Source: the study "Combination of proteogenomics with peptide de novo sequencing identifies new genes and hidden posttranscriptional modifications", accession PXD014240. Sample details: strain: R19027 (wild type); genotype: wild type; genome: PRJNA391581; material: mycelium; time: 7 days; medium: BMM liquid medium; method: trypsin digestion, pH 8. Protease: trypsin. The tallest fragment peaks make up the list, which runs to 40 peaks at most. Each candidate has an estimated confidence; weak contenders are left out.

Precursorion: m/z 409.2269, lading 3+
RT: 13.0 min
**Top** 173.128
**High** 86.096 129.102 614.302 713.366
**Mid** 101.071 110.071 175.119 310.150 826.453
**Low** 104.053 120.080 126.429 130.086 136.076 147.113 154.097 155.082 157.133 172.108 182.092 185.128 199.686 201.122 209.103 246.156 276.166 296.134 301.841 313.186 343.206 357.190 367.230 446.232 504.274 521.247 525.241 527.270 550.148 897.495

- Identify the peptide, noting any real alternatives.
  TVQALVSNHTR
Match confidence: firm
Not ruled out: none close

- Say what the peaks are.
  86.096 (imm(L/I)), 101.071 (imm(Q)), 110.071 (imm(H)), 157.133 (int AL-CO), 173.128 (a2), 175.119 (y1), 185.128 (int AL), 201.122 (b2), 276.166 (y2), 313.186 (int QAL), 357.190 (y6++), 504.274 (y9-H2O++), 527.270 (y4), 614.302 (y5), 713.366 (y6), 826.453 (y7), 897.495 (y8)

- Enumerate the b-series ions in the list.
  b2.

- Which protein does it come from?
  AAA+ ATPase domain-containing protein (SMACR_09086, A0A8S8ZFV6), residues 537 to 547.

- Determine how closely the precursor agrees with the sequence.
  Compared with the calculated m/z (409.2264), the error amounts to +1.1 ppm.